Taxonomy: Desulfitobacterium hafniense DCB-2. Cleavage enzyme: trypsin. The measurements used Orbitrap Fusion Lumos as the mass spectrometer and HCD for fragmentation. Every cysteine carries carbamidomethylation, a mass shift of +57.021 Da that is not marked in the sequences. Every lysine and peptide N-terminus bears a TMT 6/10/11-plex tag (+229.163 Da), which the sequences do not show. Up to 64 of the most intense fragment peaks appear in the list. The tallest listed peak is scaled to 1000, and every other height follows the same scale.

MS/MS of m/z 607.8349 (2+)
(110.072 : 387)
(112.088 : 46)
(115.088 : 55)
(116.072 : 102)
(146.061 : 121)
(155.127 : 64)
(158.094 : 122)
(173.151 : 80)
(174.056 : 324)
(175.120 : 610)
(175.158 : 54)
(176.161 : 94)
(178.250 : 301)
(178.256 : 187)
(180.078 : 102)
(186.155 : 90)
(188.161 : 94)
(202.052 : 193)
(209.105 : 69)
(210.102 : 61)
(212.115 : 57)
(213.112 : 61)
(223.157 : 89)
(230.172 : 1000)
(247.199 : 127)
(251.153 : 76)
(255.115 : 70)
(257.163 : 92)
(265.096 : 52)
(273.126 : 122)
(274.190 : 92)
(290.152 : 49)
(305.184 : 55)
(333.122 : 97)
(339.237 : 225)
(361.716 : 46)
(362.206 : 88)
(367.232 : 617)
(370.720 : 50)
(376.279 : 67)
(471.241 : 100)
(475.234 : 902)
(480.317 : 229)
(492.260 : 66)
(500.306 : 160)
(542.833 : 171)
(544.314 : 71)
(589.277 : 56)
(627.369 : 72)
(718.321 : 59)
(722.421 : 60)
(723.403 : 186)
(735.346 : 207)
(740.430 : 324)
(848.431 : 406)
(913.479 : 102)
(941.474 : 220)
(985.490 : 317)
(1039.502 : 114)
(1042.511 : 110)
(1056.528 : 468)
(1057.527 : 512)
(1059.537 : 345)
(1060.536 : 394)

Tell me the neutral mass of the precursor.
1213.655 Da = 2 × (m/z − 1.00728).

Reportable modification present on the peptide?
Yes. Mods: dioxidation on W5.

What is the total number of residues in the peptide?
7 residues in total.

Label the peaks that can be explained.
| m/z | ion |
|---|---|
| 175.12 | y1 +R |
| 274.19 | y2 +V |
| 492.26 | y3 +W[Dioxidation] |
| 735.35 | y5 +EN |
| 848.43 | y6 +I |
| 367.23 | b1 +H |
| 480.32 | b2 +I |
| 723.40 | b4 +EN |
| 362.21 | b4^2 |
| 941.47 | b5 +W[Dioxidation] |
| 471.24 | b5^2 |
| 158.09 | y1-17 |
| 257.16 | y2-17 |
| 475.23 | y3-17 |
| 589.28 | y4-17 |
| 718.32 | y5-17 |
| 339.24 | a1 |
| 913.48 | a5 |
| 110.07 | H immonium |
| 112.09 | R-17 immonium |
| 230.17 | whole tag |

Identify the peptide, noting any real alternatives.
1. HIENW[Dioxidation]VR (confidence 0.90)

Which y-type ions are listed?
y1, y2, y3, y5 and y6.

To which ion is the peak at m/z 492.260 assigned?
mz=492.260; ion=y3; description=the last 3 residues (WVR), charge 1+

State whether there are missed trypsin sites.
None were missed.

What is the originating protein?
Bifunctional protein GlmU (glmU, B8FY55), residues 443 to 449.